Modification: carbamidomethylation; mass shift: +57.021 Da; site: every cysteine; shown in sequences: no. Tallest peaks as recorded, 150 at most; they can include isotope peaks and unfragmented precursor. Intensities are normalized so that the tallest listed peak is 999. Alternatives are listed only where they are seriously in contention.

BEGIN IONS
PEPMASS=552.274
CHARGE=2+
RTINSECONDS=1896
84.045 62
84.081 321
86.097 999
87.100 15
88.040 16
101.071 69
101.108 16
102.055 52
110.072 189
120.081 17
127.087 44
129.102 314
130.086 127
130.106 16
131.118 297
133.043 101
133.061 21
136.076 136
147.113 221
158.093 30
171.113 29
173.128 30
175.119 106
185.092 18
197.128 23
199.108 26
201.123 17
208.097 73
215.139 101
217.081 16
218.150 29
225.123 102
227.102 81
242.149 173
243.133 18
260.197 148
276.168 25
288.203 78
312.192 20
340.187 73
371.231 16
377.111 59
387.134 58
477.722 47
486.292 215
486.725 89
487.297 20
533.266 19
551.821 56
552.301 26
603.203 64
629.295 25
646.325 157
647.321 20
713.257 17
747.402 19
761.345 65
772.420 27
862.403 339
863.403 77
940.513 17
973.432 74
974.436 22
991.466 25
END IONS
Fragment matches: [(147.113, "y1"), (260.197, "y2"), (486.292, "y4"), (646.325, "y5"), (761.345, "y6"), (862.403, "y7"), (242.149, "b2"), (129.102, "y1-H2O"), (130.086, "y1-NH3"), (371.231, "y3-H2O"), (629.295, "y5-NH3"), (973.432, "y8-NH3"), (486.725, "y8-H2O 2+"), (225.123, "b2-NH3"), (199.108, "int. PE-CO"), (215.139, "int. EI-CO"), (217.081, "int. TD"), (227.102, "int. PE"), (243.133, "int. EI"), (340.187, "int. PEI"), (377.111, "int. TDC"), (387.134, "int. CPE"), (84.045, "imm. E-H2O"), (84.081, "imm. K-NH3"), (86.097, "imm. L/I"), (88.040, "imm. D"), (101.071, "imm. Q"), (101.108, "imm. K"), (102.055, "imm. E"), (133.043, "imm. C(cam)"), (87.100, "imm. L/I isotope"), (130.106, "y1-H2O isotope"), (487.297, "y4 isotope"), (863.403, "y7 isotope"), (974.436, "y8-NH3 isotope")]
Interpretation: LQTDCPEIK - 99%
Mods: only the fixed ones
Formula: C46H78N12O17S
Calculated mass: 1102.5329 Da
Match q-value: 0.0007
Observed mass: 1102.533 Da
Order not fixed by the main ion series: L1-Q2, P6-E7

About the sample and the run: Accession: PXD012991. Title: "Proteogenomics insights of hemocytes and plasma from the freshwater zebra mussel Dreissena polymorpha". Sample from Dreissena polymorpha. Proteins run briefly into SDS-PAGE, excised as a single band, trypsin digested; peptides analysed by LC-MS/MS on a Q Exactive HF. Proteolysis was carried out with trypsin.